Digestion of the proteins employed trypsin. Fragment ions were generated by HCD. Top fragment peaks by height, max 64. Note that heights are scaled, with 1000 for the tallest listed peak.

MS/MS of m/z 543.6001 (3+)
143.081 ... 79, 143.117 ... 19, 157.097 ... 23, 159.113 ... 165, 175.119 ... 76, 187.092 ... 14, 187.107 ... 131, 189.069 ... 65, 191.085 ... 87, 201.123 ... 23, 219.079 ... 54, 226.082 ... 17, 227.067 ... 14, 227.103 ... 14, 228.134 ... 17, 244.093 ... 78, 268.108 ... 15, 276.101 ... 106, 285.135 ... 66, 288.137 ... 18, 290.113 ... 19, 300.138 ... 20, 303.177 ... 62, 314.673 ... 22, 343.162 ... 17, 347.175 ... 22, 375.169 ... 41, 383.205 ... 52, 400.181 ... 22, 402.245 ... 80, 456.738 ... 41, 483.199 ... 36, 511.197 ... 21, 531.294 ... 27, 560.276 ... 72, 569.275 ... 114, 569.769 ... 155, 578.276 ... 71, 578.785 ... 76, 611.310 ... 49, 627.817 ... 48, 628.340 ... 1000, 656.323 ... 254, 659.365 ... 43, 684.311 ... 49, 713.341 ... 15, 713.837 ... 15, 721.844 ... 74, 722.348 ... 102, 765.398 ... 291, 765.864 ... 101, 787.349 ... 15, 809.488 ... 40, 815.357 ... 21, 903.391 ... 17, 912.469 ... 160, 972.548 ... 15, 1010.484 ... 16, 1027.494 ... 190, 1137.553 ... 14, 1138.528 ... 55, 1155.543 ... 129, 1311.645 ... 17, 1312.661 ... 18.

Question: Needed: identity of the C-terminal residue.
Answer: That is arginine (R).

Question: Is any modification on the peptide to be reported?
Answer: Negative.

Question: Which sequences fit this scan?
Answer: VSMGVQDFHPEVQR
Confidence in the match: 0.99

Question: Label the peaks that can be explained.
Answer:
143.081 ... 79 [n/a], 143.117 ... 19 [n/a], 157.097 ... 23 [int(GV)], 159.113 ... 165 [a2], 175.119 ... 76 [y1], 187.092 ... 14 [n/a], 187.107 ... 131 [b2], 189.069 ... 65 [int(MG)], 191.085 ... 87 [int(SM-CO)], 201.123 ... 23 [n/a], 219.079 ... 54 [int(SM)], 226.082 ... 17 [n/a], 227.067 ... 14 [n/a], 227.103 ... 14 [int(PE)], 228.134 ... 17 [int(VQ)], 244.093 ... 78 [int(QD)], 268.108 ... 15 [n/a], 276.101 ... 106 [int(SMG)], 285.135 ... 66 [int(FH)], 288.137 ... 18 [int(MGV)], 290.113 ... 19 [n/a], 300.138 ... 20 [b3-H2O], 303.177 ... 62 [y2], 314.673 ... 22 [y5²⁺], 343.162 ... 17 [int(VQD)], 347.175 ... 22 [a4], 375.169 ... 41 [b4], 383.205 ... 52 [y6²⁺], 400.181 ... 22 [int(GVQD)], 402.245 ... 80 [y3], 456.738 ... 41 [y7²⁺], 483.199 ... 36 [n/a], 511.197 ... 21 [n/a], 531.294 ... 27 [y4], 560.276 ... 72 [n/a], 569.275 ... 114 [y9-H2O²⁺], 569.769 ... 155 [y9-NH3²⁺], 578.276 ... 71 [y9²⁺], 578.785 ... 76 [n/a], 611.310 ... 49 [y5-NH3], 627.817 ... 48 [y10²⁺], 628.340 ... 1000 [y5], 656.323 ... 254 [y11²⁺], 659.365 ... 43 [n/a], 684.311 ... 49 [n/a], 713.341 ... 15 [y12-NH3²⁺], 713.837 ... 15 [y12-NH3²⁺ M+1], 721.844 ... 74 [y12²⁺], 722.348 ... 102 [y12²⁺ M+1], 765.398 ... 291 [y6], 765.864 ... 101 [n/a], 787.349 ... 15 [n/a], 809.488 ... 40 [n/a], 815.357 ... 21 [n/a], 903.391 ... 17 [n/a], 912.469 ... 160 [y7], 972.548 ... 15 [n/a], 1010.484 ... 16 [n/a], 1027.494 ... 190 [y8], 1137.553 ... 14 [y9-H2O], 1138.528 ... 55 [y9-NH3], 1155.543 ... 129 [y9], 1311.645 ... 17 [y11], 1312.661 ... 18 [n/a].